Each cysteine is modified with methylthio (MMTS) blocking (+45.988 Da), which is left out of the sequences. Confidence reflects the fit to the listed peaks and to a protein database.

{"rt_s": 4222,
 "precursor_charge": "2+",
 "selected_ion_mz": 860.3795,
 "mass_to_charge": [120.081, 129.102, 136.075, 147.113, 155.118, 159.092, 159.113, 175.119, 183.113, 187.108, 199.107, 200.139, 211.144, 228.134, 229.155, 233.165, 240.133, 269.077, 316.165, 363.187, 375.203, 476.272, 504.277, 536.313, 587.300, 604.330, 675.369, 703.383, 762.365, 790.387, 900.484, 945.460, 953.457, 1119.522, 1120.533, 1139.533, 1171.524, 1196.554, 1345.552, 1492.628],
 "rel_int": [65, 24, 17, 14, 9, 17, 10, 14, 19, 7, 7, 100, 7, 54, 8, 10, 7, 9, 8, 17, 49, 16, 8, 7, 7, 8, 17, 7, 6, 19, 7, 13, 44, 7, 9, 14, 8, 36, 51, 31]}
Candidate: unassigned

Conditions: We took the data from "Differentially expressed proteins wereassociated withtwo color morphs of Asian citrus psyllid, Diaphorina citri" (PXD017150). Material from Diaphorina citri was analysed. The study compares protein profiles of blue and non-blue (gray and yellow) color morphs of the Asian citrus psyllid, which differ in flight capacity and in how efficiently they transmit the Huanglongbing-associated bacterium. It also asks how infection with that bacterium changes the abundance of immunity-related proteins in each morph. Proteolysis was carried out with trypsin. Data acquired on Q Exactive.